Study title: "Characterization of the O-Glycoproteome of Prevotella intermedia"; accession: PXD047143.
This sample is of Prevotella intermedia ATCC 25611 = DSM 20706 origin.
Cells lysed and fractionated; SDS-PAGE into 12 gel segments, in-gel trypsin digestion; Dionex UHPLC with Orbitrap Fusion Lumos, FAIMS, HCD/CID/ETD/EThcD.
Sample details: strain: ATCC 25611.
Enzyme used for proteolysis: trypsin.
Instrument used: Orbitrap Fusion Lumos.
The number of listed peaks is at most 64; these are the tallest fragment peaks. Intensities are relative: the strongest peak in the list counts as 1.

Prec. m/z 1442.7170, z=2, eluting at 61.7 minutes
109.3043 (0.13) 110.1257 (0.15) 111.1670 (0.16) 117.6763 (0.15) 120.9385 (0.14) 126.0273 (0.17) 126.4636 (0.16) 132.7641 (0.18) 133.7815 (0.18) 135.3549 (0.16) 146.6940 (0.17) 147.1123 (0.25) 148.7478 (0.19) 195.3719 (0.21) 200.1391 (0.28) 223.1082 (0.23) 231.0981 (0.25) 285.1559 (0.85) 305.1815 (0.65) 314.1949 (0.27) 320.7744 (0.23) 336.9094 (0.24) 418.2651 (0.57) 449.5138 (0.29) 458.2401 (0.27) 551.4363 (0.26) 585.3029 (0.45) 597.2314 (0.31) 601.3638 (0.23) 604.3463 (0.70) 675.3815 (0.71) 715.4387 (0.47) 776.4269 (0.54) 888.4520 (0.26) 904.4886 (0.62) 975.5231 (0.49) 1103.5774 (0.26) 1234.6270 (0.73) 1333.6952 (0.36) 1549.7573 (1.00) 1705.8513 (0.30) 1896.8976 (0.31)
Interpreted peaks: 147.1123 (y1+) | 305.1815 (y3+) | 418.2651 (y4+) | 604.3463 (y5+) | 675.3815 (y6+) | 776.4269 (y7+) | 904.4886 (y8+) | 975.5231 (y9+) | 1103.5774 (y10+) | 1234.6270 (y11+) | 1333.6952 (y12+) | 1549.7573 (y14+) | 1896.8976 (y17+) | 285.1559 (b3+) | 200.1391 (y2-H2O+) | 585.3029 (b6-NH3+) | 231.0981 (internal TE) | 458.2401 (internal AWLS)
Possible identities:
1) VANLGFTEGVM[+15.9949]TVTDVMQAQTAWLSAK	99%
Mods: oxidation on M11; Cleavages seen: 14 of 26; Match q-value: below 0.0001; Neutral mass: 2883.419 Da; Order not shown by the fragments: V1-N3, L4-V10, M11-V13, T14-D15, S25-A26